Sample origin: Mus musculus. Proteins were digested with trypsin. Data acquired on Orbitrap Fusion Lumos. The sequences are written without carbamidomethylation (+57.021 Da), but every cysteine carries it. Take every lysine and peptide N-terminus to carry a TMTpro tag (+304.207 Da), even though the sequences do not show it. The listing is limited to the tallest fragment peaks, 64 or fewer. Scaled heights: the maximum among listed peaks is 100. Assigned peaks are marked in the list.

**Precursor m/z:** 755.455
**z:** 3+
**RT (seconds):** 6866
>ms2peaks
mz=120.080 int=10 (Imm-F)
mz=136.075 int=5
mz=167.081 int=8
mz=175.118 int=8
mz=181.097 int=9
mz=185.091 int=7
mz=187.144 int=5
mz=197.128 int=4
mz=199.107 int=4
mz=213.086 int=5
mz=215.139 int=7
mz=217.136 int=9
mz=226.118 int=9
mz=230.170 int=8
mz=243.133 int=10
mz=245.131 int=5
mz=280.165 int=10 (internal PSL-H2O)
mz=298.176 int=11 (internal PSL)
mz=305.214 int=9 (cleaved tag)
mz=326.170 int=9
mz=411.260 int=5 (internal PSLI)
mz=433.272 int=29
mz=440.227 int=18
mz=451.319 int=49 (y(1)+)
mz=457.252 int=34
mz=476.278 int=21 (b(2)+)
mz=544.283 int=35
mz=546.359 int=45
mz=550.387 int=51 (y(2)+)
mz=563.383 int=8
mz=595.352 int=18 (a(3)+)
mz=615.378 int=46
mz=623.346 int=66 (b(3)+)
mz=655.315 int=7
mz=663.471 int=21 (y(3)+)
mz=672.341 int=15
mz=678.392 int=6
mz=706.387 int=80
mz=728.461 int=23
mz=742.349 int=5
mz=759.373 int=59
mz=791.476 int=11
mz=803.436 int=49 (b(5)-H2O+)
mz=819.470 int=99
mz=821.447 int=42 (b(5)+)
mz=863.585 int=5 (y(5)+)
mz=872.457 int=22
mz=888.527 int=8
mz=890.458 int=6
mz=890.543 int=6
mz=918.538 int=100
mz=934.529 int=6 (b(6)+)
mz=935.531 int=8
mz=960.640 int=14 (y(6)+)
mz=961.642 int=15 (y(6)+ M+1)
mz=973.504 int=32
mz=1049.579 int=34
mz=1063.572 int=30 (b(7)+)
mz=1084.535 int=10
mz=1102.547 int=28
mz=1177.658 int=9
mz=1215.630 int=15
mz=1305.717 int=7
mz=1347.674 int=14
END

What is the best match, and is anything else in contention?
GNFPTLELQPSLIVK (99%)

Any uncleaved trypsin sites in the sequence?
Missed sites: 0.

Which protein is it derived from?
Terminal nucleotidyltransferase 5A (Tent5a, D3Z5S8), residues 93 to 107.

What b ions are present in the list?
b2, b3, b5, b6 and b7.

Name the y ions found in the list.
y1, y2, y3, y5 and y6.